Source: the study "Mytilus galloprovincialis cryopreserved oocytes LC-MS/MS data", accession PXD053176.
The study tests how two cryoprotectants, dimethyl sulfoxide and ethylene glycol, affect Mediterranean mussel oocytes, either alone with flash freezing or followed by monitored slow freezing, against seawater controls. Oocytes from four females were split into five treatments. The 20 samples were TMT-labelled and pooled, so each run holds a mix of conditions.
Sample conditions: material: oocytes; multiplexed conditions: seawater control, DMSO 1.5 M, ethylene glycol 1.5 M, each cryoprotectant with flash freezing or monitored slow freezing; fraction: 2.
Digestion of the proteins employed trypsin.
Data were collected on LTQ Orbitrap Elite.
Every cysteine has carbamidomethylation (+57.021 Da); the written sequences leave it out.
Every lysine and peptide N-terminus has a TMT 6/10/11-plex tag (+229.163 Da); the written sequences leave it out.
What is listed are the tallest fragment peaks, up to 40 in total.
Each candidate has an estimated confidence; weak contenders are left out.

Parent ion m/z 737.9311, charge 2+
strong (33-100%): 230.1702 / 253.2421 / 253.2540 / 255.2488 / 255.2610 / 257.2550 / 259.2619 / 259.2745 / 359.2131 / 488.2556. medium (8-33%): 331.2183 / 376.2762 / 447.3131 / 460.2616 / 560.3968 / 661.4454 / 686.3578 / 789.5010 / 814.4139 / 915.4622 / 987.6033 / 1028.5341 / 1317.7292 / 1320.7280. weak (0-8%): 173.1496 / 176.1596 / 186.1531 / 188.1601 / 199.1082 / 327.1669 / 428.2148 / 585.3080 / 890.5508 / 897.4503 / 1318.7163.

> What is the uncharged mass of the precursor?
By the relation M = (m/z − 1.00728) × 2, M is 1473.848 Da.

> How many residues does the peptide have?
Length: 9 residues.

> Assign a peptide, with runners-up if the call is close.
EEPTQTLAK - secure, 99%

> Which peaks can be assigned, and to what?
230.17  whole tag
327.17  PTQ internal
331.22  a1
359.21  b1
376.28  y1
428.21  PTQT internal
447.31  y2
460.26  a2
488.26  b2
560.40  y3
585.31  b3
661.45  y4
686.36  b4
789.50  y5
814.41  b5
890.55  y6
897.45  b6-H2O
915.46  b6
987.60  y7

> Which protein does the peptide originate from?
PID domain-containing protein (MGAL_10B082430, A0A8B6CF89), residues 6 to 14.